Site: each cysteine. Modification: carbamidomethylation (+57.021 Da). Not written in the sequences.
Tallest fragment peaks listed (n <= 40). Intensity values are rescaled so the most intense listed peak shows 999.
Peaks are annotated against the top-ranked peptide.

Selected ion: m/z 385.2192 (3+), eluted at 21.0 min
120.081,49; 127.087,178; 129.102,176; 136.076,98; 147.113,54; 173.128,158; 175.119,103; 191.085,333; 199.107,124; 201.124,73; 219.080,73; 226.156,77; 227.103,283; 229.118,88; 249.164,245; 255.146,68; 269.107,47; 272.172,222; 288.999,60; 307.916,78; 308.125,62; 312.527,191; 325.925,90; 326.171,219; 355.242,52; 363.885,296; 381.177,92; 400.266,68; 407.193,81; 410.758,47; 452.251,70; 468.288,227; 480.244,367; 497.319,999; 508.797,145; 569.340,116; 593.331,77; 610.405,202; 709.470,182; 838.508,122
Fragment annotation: y1 175.119 | y2 272.172 | y3 400.266 | y4 497.319 | y4²⁺ 249.164 | y5 610.405 | y6 709.470 | y6²⁺ 355.242 | y7 838.508 | y8²⁺ 468.288 | y8³⁺ 312.527 | b2 219.080 | y2-NH3 255.146 | y7-H2O²⁺ 410.758 | b4-CH4SO 381.177 | b5-CH4SO 480.244 | b6-CH4SO 593.331 | a2 191.085 | prec-CH4SO³⁺ 363.885 | PE-CO internal 199.107 | EV-CO internal 201.124 | PK internal 226.156 | PE internal 227.103 | EV internal 229.118 | PEV internal 326.171
Putative peptide: M[+15.9949]APEVLPKPR
Certainty: 0.99
Competing matches: none found
PTMs: oxidation on M1
Intensity explained: 77%
Protein match: Cytochrome c oxidase subunit 6C (COX6C, P09669)
Position in protein: 1-10
Precursor neutral mass: 1152.636 Da
Order not shown by the fragments: M1-A2

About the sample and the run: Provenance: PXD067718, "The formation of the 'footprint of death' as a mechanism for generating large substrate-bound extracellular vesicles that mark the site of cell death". Species of origin: Homo sapiens. Experimental condition: strain: A431; treatment: BH3-mimetic cocktail (ABT-737 plus S63845); dose: 2.5 µM ABT-737, 0.5 µM S63845. Digestion enzyme: trypsin. Instrument and fragmentation method: Orbitrap Eclipse, HCD.